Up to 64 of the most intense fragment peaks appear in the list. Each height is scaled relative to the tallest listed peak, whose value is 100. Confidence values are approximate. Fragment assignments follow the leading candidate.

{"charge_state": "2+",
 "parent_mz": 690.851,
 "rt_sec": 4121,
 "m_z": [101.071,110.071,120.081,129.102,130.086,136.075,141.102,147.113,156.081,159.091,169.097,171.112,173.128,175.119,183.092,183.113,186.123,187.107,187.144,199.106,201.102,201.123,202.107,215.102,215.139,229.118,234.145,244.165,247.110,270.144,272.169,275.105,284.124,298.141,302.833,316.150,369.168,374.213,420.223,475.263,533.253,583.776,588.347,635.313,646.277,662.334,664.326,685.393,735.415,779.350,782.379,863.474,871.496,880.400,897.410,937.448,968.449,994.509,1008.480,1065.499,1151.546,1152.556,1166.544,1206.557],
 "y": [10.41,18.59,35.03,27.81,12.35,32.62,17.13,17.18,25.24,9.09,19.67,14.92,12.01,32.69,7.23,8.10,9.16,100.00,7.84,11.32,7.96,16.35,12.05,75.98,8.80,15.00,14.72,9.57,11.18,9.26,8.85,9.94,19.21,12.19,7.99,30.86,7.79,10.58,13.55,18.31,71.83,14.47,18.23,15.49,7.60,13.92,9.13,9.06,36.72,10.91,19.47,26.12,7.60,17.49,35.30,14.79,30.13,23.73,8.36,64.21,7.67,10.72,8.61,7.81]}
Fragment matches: 735.42: y6 | 120.08: imm F | 175.12: y1 | 316.15: b3 | 863.47: y7 | 994.51: y8 | 475.26: y4 | 588.35: y5 | 201.12: a2 | 229.12: b2 | 298.14: b3-H2O | 374.21: y3 | 101.07: imm Q
Leading candidate: LDSAMQFLTAQR (prob. 0.99)
PTMs: none; Molecular formula: C59H97N17O19S; Calculated monoisotopic mass: 1379.6867 Da; Cleavages seen: 9 of 11; Observed mass: 1379.687 Da; Order not fixed by the main ion series: L1-D2, A10-Q11

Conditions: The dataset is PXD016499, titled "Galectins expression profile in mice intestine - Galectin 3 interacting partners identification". Sample organism: Mus musculus. Recorded for this sample: strain: C57BL/6; material: jejunum enterocytes. Cleaved with trypsin. MS/MS fragmentation: HCD.